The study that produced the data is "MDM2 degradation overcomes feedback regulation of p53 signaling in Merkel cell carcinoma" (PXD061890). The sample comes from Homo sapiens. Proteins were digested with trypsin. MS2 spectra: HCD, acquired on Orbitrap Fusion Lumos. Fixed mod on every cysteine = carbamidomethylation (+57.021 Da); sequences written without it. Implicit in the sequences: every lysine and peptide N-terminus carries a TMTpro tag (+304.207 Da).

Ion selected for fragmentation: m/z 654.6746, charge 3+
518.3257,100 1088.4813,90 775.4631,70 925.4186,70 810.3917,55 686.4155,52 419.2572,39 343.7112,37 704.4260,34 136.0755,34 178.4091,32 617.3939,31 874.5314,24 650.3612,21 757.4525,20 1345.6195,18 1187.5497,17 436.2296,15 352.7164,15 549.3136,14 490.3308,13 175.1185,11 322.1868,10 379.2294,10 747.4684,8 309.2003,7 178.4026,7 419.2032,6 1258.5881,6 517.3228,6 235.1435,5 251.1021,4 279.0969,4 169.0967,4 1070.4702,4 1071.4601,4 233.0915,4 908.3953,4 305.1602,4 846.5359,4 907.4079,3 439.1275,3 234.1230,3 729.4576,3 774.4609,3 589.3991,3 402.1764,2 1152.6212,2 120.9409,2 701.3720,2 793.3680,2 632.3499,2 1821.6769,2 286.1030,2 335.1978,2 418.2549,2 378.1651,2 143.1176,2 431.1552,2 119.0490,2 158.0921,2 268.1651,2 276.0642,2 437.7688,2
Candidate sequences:
1. NVVSAVYDCTLNFR 0.99
Calculated mass: 1961.0001 Da; Error: +0.9 ppm; Explained intensity: 83%; Backbone bonds with an ion: 13 of 13; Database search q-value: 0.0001; Protein's organism: Homo sapiens
Assignments: 518.3257 [b2], 1088.4813 [y8], 775.4631 [b5], 925.4186 [y7], 810.3917 [y6], 686.4155 [b4-H2O], 419.2572 [b1], 704.4260 [b4], 136.0755 [Imm-Y], 617.3939 [b3], 874.5314 [b6], 650.3612 [y5], 757.4525 [b5-H2O], 1345.6195 [y11], 1187.5497 [y9], 436.2296 [y3], 549.3136 [y4], 490.3308 [a2], 175.1185 [y1], 322.1868 [y2], 747.4684 [a5], 419.2032 [y3-NH3], 1258.5881 [y10], 251.1021 [int YD-CO], 279.0969 [int YD], 1070.4702 [y8-H2O], 1071.4601 [y8-NH3], 908.3953 [y7-NH3], 305.1602 [y2-NH3], 846.5359 [a6], 907.4079 [y7-H2O], 439.1275 [int YDC], 589.3991 [a3], 1152.6212 [b8], 793.3680 [y6-NH3], 632.3499 [y5-H2O], 378.1651 [int VYD], 158.0921 [y1-NH3], 276.0642 [int DC]